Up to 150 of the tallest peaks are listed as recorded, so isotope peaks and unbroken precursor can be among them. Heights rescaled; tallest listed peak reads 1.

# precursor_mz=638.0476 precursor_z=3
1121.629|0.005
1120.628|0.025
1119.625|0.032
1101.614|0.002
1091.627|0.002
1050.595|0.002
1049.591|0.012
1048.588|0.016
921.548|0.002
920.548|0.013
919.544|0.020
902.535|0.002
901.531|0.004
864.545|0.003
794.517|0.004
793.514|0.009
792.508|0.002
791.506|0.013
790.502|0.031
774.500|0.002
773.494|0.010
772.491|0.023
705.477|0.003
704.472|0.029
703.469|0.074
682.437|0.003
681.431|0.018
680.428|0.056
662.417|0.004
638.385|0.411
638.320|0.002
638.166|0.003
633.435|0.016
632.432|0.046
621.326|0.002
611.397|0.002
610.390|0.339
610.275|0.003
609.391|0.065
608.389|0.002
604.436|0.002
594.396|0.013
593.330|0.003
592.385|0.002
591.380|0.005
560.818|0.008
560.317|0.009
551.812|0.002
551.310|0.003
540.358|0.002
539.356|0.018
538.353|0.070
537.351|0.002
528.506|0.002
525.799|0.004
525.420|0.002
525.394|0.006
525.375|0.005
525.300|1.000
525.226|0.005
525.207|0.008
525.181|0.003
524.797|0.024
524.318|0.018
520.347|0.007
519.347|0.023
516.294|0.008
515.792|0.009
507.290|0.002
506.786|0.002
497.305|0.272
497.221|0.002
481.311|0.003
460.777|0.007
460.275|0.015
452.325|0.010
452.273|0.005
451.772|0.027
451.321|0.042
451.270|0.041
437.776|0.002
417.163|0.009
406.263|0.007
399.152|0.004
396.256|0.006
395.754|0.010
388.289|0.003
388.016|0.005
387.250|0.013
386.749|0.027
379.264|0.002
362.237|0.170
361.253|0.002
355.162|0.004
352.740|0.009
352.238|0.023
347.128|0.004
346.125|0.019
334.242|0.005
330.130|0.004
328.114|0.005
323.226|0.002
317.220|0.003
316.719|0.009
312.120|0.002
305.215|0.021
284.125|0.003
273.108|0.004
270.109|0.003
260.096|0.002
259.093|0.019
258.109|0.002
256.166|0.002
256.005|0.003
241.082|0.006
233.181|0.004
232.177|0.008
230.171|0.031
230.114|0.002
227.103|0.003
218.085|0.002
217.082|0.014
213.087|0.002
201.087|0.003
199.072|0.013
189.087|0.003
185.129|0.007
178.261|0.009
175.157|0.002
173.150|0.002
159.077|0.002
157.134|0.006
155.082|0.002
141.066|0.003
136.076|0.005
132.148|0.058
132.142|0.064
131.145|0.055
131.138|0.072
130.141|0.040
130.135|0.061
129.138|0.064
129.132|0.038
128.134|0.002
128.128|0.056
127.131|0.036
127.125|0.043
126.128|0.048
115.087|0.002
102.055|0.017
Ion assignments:
- y1 +K[+304.2071], 451.321
- y2 +S, 538.353
- y3 +A, 609.391
- y4 +A, 680.428
- y5 +I, 793.514
- y6 +A, 864.545
- y7^2 +E, 497.305
- b1 +[+304.2071]-T, 406.263
- b2 +L, 519.347
- b3 +L, 632.432
- b4 +A, 703.469
- b5 +S, 790.502
- b6 +E, 919.544
- b7 +E, 1048.588
- b8 +A, 1119.625
- y3-18, 591.380
- y4-18, 662.417
- b5-18, 772.491
- b6-18, 901.531
- b8-18, 1101.614
- a3, 604.436
- a8, 1091.627
- int(AAS), 230.114
- int(AIA), 256.166
- int(EEA-18), 312.120
- int(SEE-18), 328.114
- int(EEA), 330.130
- int(SEE), 346.125
- int(ASEE), 417.163
- imm(E), 102.055
- whole tag, 305.215
- tag reporter, 126.128
- tag reporter, 127.125
- tag reporter, 127.131
- tag reporter, 128.128
- tag reporter, 128.134
- tag reporter, 129.132
- tag reporter, 129.138
- tag reporter, 130.135
- tag reporter, 130.141
- tag reporter, 131.138
- tag reporter, 131.145
- tag reporter, 132.142
- tag reporter, 132.148
- int(SEE) iso1, 347.128
- y1 iso1, 452.325
- b2 iso1, 520.347
- y2 iso1, 539.356
- y2 iso2, 540.358
- y3-18 iso1, 592.385
- b3 iso1, 633.435
- y4 iso1, 681.431
- y4 iso2, 682.437
- b4 iso1, 704.472
- b4 iso2, 705.477
- b5-18 iso1, 773.494
- b5-18 iso2, 774.500
- b5 iso1, 791.506
- b5 iso2, 792.508
- y5 iso1, 794.517
- b6-18 iso1, 902.535
- b6 iso1, 920.548
- b6 iso2, 921.548
- b7 iso1, 1049.591
- b7 iso2, 1050.595
- b8 iso1, 1120.628
- b8 iso2, 1121.629
Assignment: [+304.2071]-TLLASEEAIAASK[+304.2071]
Probability: 99%
Precursor error: +1.9 ppm
Intensity explained: 41%
Backbone bonds with an ion: 12 of 12
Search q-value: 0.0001
Source protein: Myomesin-1 (Myom1, Q62234)
Location: 181-193
Organism: Mus musculus
Precursor neutral mass: 1911.121 Da
Residues the ladder does not order: none

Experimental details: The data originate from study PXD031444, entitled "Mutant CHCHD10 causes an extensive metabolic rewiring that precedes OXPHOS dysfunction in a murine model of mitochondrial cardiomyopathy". This sample is of Mus musculus origin. The sample: material: heart. Digest: trypsin. These are HCD spectra acquired on Orbitrap Fusion Lumos.